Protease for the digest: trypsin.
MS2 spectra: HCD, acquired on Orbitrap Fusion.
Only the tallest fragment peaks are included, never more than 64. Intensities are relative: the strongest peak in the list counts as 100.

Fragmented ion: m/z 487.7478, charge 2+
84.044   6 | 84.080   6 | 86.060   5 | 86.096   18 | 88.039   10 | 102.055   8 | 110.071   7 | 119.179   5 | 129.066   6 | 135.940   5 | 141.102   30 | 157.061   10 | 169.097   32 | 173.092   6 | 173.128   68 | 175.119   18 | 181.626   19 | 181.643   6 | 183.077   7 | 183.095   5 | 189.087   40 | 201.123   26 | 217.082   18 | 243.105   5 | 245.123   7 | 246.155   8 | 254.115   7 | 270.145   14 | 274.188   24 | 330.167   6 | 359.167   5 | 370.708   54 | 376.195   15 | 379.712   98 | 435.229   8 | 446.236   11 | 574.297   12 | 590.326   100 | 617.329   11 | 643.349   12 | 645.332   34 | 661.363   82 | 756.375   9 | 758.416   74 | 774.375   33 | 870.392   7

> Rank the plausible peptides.
SLEAQAEAR
Probability correct: 99%

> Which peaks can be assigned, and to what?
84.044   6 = imm E-H2O | 84.080   6 = ? | 86.060   5 = ? | 86.096   18 = imm L/I | 88.039   10 = ? | 102.055   8 = imm E | 110.071   7 = ? | 119.179   5 = ? | 129.066   6 = ? | 135.940   5 = ? | 141.102   30 = ? | 157.061   10 = ? | 169.097   32 = ? | 173.092   6 = ? | 173.128   68 = a2 | 175.119   18 = y1 | 181.626   19 = ? | 181.643   6 = ? | 183.077   7 = ? | 183.095   5 = ? | 189.087   40 = ? | 201.123   26 = b2 | 217.082   18 = ? | 243.105   5 = ? | 245.123   7 = ? | 246.155   8 = y2 | 254.115   7 = ? | 270.145   14 = ? | 274.188   24 = ? | 330.167   6 = b3 | 359.167   5 = ? | 370.708   54 = ? | 376.195   15 = ? | 379.712   98 = ? | 435.229   8 = y8-H2O++ | 446.236   11 = y4 | 574.297   12 = y5 | 590.326   100 = ? | 617.329   11 = ? | 643.349   12 = ? | 645.332   34 = y6 | 661.363   82 = ? | 756.375   9 = ? | 758.416   74 = ? | 774.375   33 = y7 | 870.392   7 = ?